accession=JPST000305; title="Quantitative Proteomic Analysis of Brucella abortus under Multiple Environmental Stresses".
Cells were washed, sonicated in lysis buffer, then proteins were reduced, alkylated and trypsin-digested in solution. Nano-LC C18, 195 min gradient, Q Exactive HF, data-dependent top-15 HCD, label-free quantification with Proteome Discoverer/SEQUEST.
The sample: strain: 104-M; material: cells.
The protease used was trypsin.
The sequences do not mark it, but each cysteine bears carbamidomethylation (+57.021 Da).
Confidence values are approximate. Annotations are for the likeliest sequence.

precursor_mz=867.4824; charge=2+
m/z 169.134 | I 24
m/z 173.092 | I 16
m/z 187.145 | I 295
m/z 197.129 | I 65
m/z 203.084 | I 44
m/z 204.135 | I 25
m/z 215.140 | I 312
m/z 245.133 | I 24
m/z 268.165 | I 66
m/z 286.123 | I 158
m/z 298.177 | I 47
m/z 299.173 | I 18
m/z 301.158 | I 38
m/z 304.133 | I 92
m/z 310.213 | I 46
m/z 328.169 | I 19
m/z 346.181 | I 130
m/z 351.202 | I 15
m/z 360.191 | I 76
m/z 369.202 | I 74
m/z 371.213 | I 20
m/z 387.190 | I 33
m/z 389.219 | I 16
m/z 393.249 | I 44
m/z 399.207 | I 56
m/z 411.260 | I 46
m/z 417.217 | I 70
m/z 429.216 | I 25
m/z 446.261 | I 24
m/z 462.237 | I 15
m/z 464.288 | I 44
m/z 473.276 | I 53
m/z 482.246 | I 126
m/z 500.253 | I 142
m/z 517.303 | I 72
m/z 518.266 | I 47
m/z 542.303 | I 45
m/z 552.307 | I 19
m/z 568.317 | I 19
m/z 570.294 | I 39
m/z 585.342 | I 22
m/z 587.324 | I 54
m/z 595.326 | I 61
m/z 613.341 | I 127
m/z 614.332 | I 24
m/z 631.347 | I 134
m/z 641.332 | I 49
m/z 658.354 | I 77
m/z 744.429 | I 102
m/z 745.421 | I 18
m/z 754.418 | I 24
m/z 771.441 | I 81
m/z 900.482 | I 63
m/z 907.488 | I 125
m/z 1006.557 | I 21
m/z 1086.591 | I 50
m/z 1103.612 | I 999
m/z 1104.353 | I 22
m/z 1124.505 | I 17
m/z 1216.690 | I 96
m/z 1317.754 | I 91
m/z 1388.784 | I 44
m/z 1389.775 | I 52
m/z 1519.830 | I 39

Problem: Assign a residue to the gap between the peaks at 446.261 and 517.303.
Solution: A gap of 71.042 fits alanine (A), residue mass 71.037.

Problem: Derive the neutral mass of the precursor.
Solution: That works out to 1732.950 Da: (m/z − 1.00728) × 2.

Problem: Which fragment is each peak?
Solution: internal AT (173.092) | a2+ (187.145) | b2-H2O+ (197.129) | internal MA (203.084) | y2+ (204.135) | b2+ (215.140) | internal LM (245.133) | internal MAT-H2O (286.123) | internal LNA (299.173) | internal MAT (304.133) | internal LPV (310.213) | b3-H2O+ (328.169) | b3+ (346.181) | internal PVY (360.191) | b4-H2O+ (399.207) | internal TLPV (411.260) | b4+ (417.217) | y4+ (446.261) | internal YLNA (462.237) | internal LPVY (473.276) | b5-H2O+ (500.253) | y5+ (517.303) | b5+ (518.266) | y10++ (552.307) | internal PVYLN (587.324) | b6-H2O+ (613.341) | b6+ (631.347) | internal PVYLNA (658.354) | y7+ (744.429) | y8+ (907.488) | y9+ (1006.557) | y10-NH3+ (1086.591) | b10+ (1103.612) | y11+ (1216.690) | y12+ (1317.754) | y13+ (1388.784) | y14+ (1519.830)

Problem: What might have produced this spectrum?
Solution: TLMATLPVYLNALEGK
Confidence: 99%

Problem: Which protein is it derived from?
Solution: Protein translocase subunit SecA (secA, Q57AV4), residues 111 to 126.

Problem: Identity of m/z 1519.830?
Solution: m/z 1519.830 is identified as y14+, representing the last 14 residues (MATLPVYLNALEGK), charge 1+.